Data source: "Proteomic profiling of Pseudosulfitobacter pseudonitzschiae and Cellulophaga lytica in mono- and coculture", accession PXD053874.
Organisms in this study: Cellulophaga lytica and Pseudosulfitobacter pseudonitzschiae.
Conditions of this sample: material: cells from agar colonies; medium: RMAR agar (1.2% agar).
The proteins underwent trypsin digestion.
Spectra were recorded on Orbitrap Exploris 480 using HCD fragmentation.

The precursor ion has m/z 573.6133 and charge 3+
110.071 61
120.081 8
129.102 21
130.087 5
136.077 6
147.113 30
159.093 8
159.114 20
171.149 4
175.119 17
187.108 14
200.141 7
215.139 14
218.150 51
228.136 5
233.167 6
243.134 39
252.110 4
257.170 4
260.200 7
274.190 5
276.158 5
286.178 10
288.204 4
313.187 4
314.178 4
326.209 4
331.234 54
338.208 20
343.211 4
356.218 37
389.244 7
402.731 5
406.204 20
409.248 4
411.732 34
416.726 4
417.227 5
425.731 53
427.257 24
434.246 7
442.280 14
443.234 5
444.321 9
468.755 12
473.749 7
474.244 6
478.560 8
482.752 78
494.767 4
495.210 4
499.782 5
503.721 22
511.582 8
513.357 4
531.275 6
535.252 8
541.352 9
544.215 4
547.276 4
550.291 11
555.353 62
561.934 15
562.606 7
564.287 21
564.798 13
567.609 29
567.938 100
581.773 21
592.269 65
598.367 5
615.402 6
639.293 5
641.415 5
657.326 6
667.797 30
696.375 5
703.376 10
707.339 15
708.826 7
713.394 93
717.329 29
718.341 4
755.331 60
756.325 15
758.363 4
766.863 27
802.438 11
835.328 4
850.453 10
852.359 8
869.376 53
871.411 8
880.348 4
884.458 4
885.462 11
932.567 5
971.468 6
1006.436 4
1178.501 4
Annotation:
- 175.119: y1
- 406.204: y4
- 535.252: y5
- 592.269: y6
- 755.331: y7
- 869.376: y8
- 1006.436: y9
- 503.721: y9^2
- 1178.501: y11
- 343.211: b3
- 442.280: b4
- 541.352: b5
- 598.367: b6
- 713.394: b7
- 850.453: b8
- 425.731: b8^2
- 482.752: b9^2
- 564.287: b10^2
- 657.326: b12^2
- 852.359: y8-NH3
- 495.210: y9-NH3^2
- 696.375: b7-NH3
- 416.726: b8-H2O^2
- 473.749: b9-H2O^2
- 474.244: b9-NH3^2
- 567.609: prec-H2O^3
- 567.938: prec-NH3^3
- 159.114: int SV-CO
- 187.108: int SV
- 252.110: int HN
- 286.178: int SVV
- 110.071: imm(H)
- 136.077: imm(Y)
Top candidate: RSVVVGDHNYGEGSSR (confident)
Formula: C70H111N25O26
Error: +2.8 ppm
Bond coverage: 11 of 15
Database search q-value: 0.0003
Protein: Aconitate hydratase A (Celly_0466, F0R9H9)
Residues: 630-645